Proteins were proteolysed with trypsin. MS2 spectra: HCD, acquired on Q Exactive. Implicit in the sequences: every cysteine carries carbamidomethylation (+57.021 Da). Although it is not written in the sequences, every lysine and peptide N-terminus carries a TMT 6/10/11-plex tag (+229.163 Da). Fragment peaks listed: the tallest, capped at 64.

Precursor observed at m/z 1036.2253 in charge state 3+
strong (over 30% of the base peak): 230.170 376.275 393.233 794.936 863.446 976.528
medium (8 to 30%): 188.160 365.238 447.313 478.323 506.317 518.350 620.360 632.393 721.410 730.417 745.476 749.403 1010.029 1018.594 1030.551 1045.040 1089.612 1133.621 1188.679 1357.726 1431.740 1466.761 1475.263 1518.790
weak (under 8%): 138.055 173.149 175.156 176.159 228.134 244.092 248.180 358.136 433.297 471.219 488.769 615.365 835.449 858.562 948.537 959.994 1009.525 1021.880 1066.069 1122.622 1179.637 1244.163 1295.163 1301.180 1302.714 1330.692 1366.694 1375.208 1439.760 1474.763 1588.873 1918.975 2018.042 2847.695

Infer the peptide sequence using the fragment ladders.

Neutral mass 3105.654 Da (precursor m/z 1036.2253, 3+).

y ions, from the C-terminus, starting at water plus a proton (19.018):
y1 376.275: +357.257 = K(+229.16)
y2 447.313: +71.038 = A
y3 518.350: +71.037 = A
y4 632.393: +114.043 = N
y5 745.476: +113.083 = L/I
y6 858.562: +113.086 = L/I
y7 1018.594: +160.032 = C(+57.02)
y8 1133.621: +115.027 = D
y ion 1588.873: +455.252 = unidentified residues
y ion 1918.975: +330.102 = unidentified residues
y ion 2018.042: +99.067 = V
Gap between the last y ion and the whole peptide (MH+): 1088.62 = unidentified residues

Stepping through the b ions from the N-terminus, beginning from a proton (1.007):
b1 393.233: +392.226 = Y with the terminal +229.16
b2 506.317: +113.084 = L/I
b3 620.360: +114.043 = N
b4 749.403: +129.043 = E
b5 863.446: +114.043 = N
b6 976.528: +113.082 = L/I
b7 1089.612: +113.084 = L/I
b8 1188.679: +99.067 = V
b9 1302.714: +114.035 = N
b11 1518.790: +216.076 = a gap consistent with D + T, or E + S

From these steps alone: YLNENLLVN<216.076><455.252>DCLLNAAK. L stands for leucine or isoleucine, which have the same mass.

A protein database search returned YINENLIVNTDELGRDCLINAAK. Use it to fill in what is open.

216.076 Da is TD, whose residues add up to 216.075.
455.252 Da is ELGR, whose residues add up to 455.249.
Calculated mass 3105.653 Da; observed 3105.654 Da.

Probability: 99%
Peak labels: 376.275: y1 +K | 447.313: y2 +A | 518.350: y3 +A | 632.393: y4 +N | 745.476: y5 +I | 858.562: y6 +L | 1018.594: y7 +C | 1133.621: y8 +D | 730.417: y11++ +LGR | 1588.873: y12 +E | 794.936: y12++ | 1918.975: y15 +NTD | 959.994: y15++ | 2018.042: y16 +V | 1009.525: y16++ | 1066.069: y17++ +I | 1122.622: y18++ +L | 1179.637: y19++ +N | 1244.163: y20++ +E | 1301.180: y21++ +N | 1357.726: y22++ +I | 393.233: b1 +Y | 506.317: b2 +I | 620.360: b3 +N | 749.403: b4 +E | 863.446: b5 +N | 976.528: b6 +L | 1089.612: b7 +I | 1188.679: b8 +V | 1302.714: b9 +N | 1518.790: b11 +TD | 1045.040: b16++ | 1295.163: b20++ | 1330.692: b21++ +A | 615.365: y4-NH3 | 721.410: y11-H2O++ | 365.238: a1 | 478.323: a2 | 835.449: a5 | 948.537: a6 | 1030.551: precursor-NH3+++ | 228.134: int(IN) | 244.092: int(NE) | 358.136: int(NEN) | 471.219: int(INEN) | 230.170: tag ion | 1010.029: y16++ isotope